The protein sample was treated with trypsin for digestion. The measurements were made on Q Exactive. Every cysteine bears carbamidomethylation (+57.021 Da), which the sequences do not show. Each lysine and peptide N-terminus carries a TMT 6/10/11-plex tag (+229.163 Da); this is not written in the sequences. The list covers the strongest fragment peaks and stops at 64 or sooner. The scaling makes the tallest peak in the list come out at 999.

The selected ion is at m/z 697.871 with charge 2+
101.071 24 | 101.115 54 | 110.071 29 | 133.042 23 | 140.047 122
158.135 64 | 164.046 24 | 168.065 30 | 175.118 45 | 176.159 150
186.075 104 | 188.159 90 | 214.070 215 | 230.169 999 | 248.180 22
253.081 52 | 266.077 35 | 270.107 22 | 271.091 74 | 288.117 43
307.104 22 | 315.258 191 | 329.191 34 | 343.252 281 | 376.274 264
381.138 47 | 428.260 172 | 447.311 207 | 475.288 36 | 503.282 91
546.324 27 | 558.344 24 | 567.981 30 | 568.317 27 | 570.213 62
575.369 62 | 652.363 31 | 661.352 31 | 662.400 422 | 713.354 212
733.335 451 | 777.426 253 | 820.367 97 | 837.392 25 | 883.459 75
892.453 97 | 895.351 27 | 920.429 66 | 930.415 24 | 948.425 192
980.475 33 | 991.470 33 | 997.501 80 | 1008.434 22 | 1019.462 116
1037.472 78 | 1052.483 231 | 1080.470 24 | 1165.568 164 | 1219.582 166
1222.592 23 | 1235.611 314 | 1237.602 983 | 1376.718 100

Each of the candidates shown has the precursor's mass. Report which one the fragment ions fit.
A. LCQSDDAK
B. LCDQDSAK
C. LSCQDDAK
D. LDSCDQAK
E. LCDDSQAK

Answer E: LCDDSQAK.

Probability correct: 99%
Ion assignments: [(101.071, "imm. Q"), (133.042, "imm. C(cam)"), (230.169, "tag ion"), (315.258, "a1"), (343.252, "b1"), (376.274, "y1"), (447.311, "y2"), (475.288, "a2"), (503.282, "b2"), (558.344, "y3-17"), (575.369, "y3"), (662.400, "y4"), (733.335, "b4"), (777.426, "y5"), (820.367, "b5"), (892.453, "y6"), (920.429, "a6"), (930.415, "b6-18"), (948.425, "b6"), (991.470, "a7"), (1019.462, "b7"), (1052.483, "y7")]